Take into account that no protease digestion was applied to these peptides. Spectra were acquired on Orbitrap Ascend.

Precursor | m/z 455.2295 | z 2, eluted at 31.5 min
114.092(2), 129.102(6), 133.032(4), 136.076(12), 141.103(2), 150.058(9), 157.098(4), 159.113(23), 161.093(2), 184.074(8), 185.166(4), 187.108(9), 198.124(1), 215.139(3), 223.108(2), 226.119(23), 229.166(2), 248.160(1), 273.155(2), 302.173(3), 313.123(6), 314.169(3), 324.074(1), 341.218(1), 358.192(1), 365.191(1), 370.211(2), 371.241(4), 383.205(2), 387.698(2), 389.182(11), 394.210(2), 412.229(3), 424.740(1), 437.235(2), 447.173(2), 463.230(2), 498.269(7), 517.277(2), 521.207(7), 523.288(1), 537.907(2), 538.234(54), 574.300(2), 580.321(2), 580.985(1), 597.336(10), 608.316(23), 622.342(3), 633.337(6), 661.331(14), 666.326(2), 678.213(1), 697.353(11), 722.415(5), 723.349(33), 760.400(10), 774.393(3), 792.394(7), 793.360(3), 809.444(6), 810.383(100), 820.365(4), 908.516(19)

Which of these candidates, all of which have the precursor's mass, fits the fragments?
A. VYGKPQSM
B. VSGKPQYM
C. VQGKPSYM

Pick B, VSGKPQYM. Counting the matched b and y ions gives 4 for A, 9 for B and 5 for C.

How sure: 0.99
Fragment matches:
150.058: y1
313.123: y2
538.234: y4
666.326: y5
723.349: y6
810.383: y7
187.108: b2
597.336: b6
760.400: b7
521.207: y4-NH3
793.360: y7-NH3
226.119: b3-H2O
159.113: a2
273.155: internal SGK
370.211: internal SGKP
389.182: internal PQY
517.277: internal KPQY
136.076: imm. Y